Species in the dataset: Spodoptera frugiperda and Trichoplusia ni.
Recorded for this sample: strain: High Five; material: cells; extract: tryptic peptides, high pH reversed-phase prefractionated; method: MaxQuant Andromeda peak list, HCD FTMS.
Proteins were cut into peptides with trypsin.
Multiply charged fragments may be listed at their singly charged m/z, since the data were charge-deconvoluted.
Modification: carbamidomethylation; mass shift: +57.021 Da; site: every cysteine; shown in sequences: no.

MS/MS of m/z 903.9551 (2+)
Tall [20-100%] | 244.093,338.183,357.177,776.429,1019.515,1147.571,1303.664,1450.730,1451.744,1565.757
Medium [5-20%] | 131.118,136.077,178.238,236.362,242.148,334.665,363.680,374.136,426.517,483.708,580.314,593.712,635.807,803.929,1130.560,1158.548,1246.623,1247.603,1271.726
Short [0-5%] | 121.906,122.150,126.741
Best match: IQDFGVQNEPVLEYR (prob. 99%)
PTMs: none | Molecular formula: C81H123N21O26 | Share of listed intensity explained: 79% | Bonds covered: 8 of 14 | Protein: Multifunctional fusion protein (LOC113493698, A0A7E5VGP8) | Residues: 28-42 | Taxon: Trichoplusia ni | Precursor neutral mass: 1805.896 Da | Residues the ladder does not order: I1-Q2, G5-V6, N8-E9, P10-V11, L12-E13, Y14-R15
Fragment assignments:
| m/z | ion |
|---|---|
| 136.077 | imm(Y) |
| 242.148 | b2 |
| 244.093 | int(QD) |
| 338.183 | y2 |
| 357.177 | b3 |
| 580.314 | y4 |
| 776.429 | y6 |
| 1019.515 | y8 |
| 1147.571 | y9 |
| 1303.664 | y11 |
| 1450.730 | y12 |
| 1451.744 | y12 13C |
| 1565.757 | y13 |